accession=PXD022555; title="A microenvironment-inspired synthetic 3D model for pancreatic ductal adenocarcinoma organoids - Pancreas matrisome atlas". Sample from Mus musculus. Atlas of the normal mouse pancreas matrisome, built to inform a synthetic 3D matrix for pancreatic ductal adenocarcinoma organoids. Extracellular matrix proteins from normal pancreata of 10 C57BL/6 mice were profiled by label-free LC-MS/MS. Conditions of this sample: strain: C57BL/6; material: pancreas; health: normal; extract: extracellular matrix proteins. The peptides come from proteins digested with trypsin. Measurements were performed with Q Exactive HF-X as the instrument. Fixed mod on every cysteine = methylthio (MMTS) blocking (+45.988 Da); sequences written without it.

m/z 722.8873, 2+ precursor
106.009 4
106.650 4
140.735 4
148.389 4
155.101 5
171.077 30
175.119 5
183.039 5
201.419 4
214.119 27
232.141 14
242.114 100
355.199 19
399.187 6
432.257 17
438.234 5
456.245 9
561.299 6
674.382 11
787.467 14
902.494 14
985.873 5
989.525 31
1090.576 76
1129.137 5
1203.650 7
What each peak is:
- b(3), 242.114
- y(10), 1090.576
- y(9), 989.525
- b(2), 171.077
- a(3), 214.119
- b(4), 355.199
- y(4), 432.257
- y(2), 232.141
- y(7), 787.467
- y(8), 902.494
- y(6), 674.382
- b(5), 456.245
- y(11), 1203.650
- y(5), 561.299
- b(5)-H2O, 438.234
- y(1), 175.119
Proposed peptide: (fo)-AAAITSDLLESLGR (0.90)
Molecular formula: C61H105N17O23 | Precursor mass error: +2.2 ppm | Intensity explained: 89% | Cleavages seen: 11 of 13 | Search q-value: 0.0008 | Protein: Periostin (Postn, Q62009) | Observed mass: 1443.760 Da